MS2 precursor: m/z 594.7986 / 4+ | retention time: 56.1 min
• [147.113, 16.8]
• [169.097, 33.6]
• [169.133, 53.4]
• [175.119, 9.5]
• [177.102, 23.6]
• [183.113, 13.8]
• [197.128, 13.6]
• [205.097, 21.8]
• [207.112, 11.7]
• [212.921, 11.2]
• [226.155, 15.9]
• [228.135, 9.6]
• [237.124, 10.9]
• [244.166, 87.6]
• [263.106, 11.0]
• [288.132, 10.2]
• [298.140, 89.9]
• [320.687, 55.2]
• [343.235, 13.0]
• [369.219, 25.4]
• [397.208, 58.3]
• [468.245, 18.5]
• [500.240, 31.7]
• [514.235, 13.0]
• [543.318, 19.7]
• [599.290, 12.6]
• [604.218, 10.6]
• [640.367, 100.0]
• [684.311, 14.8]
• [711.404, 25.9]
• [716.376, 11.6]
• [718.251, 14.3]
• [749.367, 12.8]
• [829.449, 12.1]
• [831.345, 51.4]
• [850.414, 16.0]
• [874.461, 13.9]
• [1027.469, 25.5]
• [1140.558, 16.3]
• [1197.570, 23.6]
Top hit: LNDGHFM[+15.9949]PVLGFGTYAPAEVPK
Match probability: 0.99
PTMs: oxidation on M7 | Elemental formula: C110H162N26O31S | Theoretical neutral mass: 2375.1620 Da | Matched intensity: 79% | Cleavages seen: 13 of 21 | Neutral mass: 2375.165 Da | Order not shown by the fragments: L1-N2, D3-F6, P8-V9, F12-T14, A18-E19
Fragment annotation: y1 = 147.113; internal AP = 169.097; internal PV-CO = 169.133; internal GF-CO = 177.102; internal PV = 197.128; internal GF = 205.097; y2-H2O = 226.155; b2 = 228.135; y2 = 244.166; internal PAE = 298.140; y6^2 = 320.687; y3 = 343.235; internal PAEV = 397.208; b9^2 = 514.235; y5 = 543.318; b11^2 = 599.290; y6 = 640.367; b6 = 684.311; y7 = 711.404; y14-NH3^2 = 716.376; b7 = 831.345; y8 = 874.461; b9 = 1027.469; b10 = 1140.558; b11 = 1197.570

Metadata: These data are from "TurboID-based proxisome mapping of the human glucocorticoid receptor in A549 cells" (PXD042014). Taxonomy: Homo sapiens. Sample details: strain: A549; material: cells; extract: streptavidin pull-down of biotinylated proteins. Enzyme used for proteolysis: trypsin. The peptide ions were fragmented by HCD; the mass spectrometer was Q Exactive HF.